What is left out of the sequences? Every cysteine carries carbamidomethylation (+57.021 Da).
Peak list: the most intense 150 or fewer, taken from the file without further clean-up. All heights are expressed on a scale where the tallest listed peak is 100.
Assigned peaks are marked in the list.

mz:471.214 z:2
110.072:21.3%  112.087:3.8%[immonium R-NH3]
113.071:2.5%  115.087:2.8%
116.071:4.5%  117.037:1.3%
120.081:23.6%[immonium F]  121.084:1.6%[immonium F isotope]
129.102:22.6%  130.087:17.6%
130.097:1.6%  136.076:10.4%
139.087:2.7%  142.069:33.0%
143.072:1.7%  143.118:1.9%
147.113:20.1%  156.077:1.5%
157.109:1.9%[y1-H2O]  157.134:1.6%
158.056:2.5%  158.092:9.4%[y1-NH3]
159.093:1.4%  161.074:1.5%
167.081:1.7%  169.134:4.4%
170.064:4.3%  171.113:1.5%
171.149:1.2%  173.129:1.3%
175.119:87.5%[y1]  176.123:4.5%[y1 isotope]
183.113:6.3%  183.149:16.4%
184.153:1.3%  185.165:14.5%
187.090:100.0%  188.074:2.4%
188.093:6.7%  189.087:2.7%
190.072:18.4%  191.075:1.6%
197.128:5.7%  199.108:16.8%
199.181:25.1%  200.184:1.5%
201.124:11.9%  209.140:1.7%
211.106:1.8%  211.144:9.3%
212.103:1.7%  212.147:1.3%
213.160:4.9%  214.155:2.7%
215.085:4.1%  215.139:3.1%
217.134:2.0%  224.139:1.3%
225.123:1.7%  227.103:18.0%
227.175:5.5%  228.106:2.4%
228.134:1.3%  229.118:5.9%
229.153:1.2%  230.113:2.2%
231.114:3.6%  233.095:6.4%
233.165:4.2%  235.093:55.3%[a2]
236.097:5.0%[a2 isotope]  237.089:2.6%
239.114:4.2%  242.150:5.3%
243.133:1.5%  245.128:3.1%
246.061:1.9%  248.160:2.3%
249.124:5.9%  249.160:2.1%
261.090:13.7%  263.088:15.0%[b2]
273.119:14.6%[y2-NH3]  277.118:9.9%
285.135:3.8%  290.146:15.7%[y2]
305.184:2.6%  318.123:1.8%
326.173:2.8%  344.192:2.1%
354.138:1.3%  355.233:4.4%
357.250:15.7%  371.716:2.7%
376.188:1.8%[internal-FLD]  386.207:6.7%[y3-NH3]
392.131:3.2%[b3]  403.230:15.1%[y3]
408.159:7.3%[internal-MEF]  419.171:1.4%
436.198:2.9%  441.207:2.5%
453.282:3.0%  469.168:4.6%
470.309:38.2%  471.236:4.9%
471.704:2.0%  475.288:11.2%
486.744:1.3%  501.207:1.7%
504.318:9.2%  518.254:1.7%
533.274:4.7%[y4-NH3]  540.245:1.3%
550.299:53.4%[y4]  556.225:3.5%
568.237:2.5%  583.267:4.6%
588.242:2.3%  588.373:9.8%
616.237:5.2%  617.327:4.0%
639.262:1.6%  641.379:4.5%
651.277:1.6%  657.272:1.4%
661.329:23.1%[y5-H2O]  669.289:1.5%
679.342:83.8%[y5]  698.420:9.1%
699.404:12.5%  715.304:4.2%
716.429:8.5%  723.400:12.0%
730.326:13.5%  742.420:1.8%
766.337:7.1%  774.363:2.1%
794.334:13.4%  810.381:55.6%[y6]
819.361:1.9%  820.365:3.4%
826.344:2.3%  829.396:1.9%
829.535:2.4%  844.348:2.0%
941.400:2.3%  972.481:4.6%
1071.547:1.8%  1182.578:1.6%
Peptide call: MMEFLDR, 99%
PTMs: none
Elemental formula: C40H64N10O12S2
Calculated monoisotopic mass: 940.4147 Da
Explained intensity: 38%
Bonds covered: 6 of 6
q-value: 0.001
Residues the ladder does not order: none

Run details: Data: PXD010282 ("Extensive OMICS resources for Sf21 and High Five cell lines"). The study's record names Spodoptera frugiperda and Trichoplusia ni. Sample conditions: strain: Sf21; material: cells; extract: tryptic peptides, high pH reversed-phase prefractionated; method: MaxQuant Andromeda peak list, HCD FTMS. Proteins were digested with trypsin. Note that fragments of known charge are reported as if singly charged.